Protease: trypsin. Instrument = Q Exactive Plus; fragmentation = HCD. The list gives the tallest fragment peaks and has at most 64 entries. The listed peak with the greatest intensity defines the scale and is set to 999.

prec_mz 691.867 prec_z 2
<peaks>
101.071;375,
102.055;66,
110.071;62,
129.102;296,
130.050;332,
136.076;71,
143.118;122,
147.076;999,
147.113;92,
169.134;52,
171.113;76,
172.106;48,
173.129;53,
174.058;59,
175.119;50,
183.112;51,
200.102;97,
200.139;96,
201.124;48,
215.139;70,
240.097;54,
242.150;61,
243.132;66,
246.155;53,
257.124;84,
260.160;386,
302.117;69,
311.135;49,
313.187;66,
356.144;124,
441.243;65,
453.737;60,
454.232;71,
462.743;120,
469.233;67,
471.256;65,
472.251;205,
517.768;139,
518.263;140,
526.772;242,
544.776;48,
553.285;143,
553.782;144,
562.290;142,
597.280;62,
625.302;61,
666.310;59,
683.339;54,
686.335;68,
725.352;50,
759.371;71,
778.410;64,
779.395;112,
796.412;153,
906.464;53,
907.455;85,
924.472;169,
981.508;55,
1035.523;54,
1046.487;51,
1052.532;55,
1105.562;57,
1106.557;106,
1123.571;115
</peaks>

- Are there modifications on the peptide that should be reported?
  Nope.

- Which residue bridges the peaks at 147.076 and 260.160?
  The spacing of 113.084 matches leucine or isoleucine (L/I), whose residue mass is 113.084.

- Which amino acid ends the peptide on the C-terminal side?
  Glutamine, i.e. Q.

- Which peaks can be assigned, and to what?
  147.08 (y(1) +Q), 260.16 (y(2) +I), 200.10 (b(2) +QA), 683.34 (b(6)), 796.41 (b(7) +I), 924.47 (b(8) +Q), 462.74 (b(8)++), 1052.53 (b(9) +Q), 526.77 (b(9)++), 1123.57 (b(10) +A), 562.29 (b(10)++), 130.05 (y(1)-NH3), 242.15 (y(2)-H2O), 243.13 (y(2)-NH3), 313.19 (y(3)-H2O), 441.24 (y(4)-H2O), 666.31 (b(6)-NH3), 778.41 (b(7)-H2O), 779.40 (b(7)-NH3), 906.46 (b(8)-H2O), 907.46 (b(8)-NH3), 453.74 (b(8)-H2O++), 454.23 (b(8)-NH3++), 517.77 (b(9)-H2O++), 518.26 (b(9)-NH3++), 1105.56 (b(10)-H2O), 1106.56 (b(10)-NH3), 553.29 (b(10)-H2O++), 553.78 (b(10)-NH3++), 101.07 (a(1)), 172.11 (a(2)), 200.14 (int AK), 257.12 (int QQ), 356.14 (int PEE), 102.06 (E immonium)

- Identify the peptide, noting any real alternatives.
  QAKPEEIQQAIQ
Conf.: 99%
Competing matches: none found

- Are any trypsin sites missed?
  The peptide contains none.

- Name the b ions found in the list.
  b2, b6, b7, b8, b9 and b10.